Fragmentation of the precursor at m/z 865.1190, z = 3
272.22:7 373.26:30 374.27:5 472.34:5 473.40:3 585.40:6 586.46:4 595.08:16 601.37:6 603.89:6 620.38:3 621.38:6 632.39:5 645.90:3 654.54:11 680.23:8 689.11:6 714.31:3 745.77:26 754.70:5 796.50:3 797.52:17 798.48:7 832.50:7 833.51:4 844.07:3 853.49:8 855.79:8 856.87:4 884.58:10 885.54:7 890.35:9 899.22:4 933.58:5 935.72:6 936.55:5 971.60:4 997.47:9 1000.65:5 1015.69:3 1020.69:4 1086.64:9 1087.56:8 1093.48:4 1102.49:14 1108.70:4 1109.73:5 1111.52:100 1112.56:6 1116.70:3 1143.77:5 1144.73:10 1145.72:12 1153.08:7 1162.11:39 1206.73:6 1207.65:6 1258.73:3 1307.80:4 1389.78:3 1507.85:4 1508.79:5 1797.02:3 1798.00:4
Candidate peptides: {"(tmt)-SSEVSLTSSVTSLDSSPVDLTPR": "99%"}
Chemical formula: C106[13C]4H186N27[15N]O43; Monoisotopic mass: 2592.3333 Da; Precursor mass error: +0.7 ppm; Cleavages seen: 13 of 22; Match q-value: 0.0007; Source protein: 5'-AMP-activated protein kinase catalytic subunit alpha-1 (PRKAA1, Q13131); Species: Homo sapiens
Annotated peaks:
  272.22 y2+
  373.26 y3+
  601.37 y5+
  797.52 y7+
  884.58 y8+
  971.60 y9+
  1086.64 y10+
  632.39 b4+
  832.50 b6+
  933.58 b7+
  1020.69 b8+
  1206.73 b10+
  1307.80 b11+
  654.54 b11++
  1507.85 b13+
  754.70 b13++
  1797.02 b16+
  899.22 b16++
  997.47 b18++
  1111.52 b20++
  689.11 b12-H2O++
  745.77 b13-H2O++
  890.35 b16-H2O++ or b16-NH3++
  1102.49 b20-H2O++ or b20-NH3++
  374.27 y3+ isotope
  798.48 y7+ isotope
  833.51 b6+ isotope
  885.54 y8+ isotope
  1207.65 b10+ isotope
  1508.79 b13+ isotope
  1798.00 b16+ isotope

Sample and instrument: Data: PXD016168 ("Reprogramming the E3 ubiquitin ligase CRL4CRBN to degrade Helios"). Sample from Homo sapiens. The sample: run type: fraction series; strain: Jurkat; material: cells; health: T-cell acute lymphoblastic leukemia cell line; time: 4 hours; tmt channels: vehicle (DMSO) x3, ALV1 1 µM, ALV2 1 µM; fraction: 14. Digestion of the proteins employed trypsin. Fragmentation by CID; spectra measured on Orbitrap Fusion Lumos. The fragment scans are low resolution (about ±0.5 m/z).